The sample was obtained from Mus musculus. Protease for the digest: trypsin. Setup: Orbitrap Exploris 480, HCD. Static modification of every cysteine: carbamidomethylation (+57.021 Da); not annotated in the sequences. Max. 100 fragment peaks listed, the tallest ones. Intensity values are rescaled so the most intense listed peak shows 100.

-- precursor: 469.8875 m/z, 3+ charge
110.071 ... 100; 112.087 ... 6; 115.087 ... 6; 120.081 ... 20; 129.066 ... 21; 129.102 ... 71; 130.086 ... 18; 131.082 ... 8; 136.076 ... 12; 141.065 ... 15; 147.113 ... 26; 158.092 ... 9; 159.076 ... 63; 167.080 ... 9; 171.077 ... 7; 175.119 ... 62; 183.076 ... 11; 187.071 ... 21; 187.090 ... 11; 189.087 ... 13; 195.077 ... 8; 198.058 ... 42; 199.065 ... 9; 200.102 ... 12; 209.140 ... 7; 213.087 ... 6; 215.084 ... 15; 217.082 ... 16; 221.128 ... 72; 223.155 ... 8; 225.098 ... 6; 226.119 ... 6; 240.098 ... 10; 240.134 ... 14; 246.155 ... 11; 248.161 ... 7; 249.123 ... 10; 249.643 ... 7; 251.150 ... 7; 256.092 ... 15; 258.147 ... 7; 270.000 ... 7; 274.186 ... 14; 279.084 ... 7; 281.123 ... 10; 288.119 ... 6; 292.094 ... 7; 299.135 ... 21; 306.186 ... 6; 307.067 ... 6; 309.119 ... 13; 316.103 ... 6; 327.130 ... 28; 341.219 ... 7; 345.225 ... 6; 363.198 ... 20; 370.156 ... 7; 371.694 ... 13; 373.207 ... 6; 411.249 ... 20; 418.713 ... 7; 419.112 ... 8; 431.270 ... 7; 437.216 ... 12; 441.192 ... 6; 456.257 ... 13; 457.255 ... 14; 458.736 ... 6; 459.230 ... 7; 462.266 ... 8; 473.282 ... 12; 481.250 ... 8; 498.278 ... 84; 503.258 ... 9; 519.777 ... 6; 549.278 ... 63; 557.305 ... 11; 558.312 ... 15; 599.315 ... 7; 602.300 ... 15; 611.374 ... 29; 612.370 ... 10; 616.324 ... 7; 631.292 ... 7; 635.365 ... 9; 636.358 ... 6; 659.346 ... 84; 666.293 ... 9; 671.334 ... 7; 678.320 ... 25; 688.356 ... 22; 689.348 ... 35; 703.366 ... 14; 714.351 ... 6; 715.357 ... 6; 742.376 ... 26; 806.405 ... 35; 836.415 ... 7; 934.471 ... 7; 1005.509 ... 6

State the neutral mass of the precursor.
The value is 1406.641 Da, the product of (m/z − 1.00728) and 3.

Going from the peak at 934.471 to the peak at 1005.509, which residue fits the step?
The step is 71.038; alanine (A) has residue mass 71.037 and matches it.

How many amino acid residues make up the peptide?
Residue count: 12.

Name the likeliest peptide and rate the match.
#1 DASEAQKEPNYR 99%

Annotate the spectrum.
R-NH3 immonium at 112.087 | Y immonium at 136.076 | y1-NH3 at 158.092 | a2 at 159.076 | y1 at 175.119 | b2 at 187.071 | b3-H2O at 256.092 | internal-ASE at 288.119 | y7-H2O++ at 458.736 | y7-NH3++ at 459.230 | y8++ at 503.258 | y4 at 549.278 | y5 at 678.320 | y7 at 934.471 | y8 at 1005.509

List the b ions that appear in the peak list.
b2.

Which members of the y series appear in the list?
y1, y4, y5, y7 and y8.

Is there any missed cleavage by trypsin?
1 found, after K7.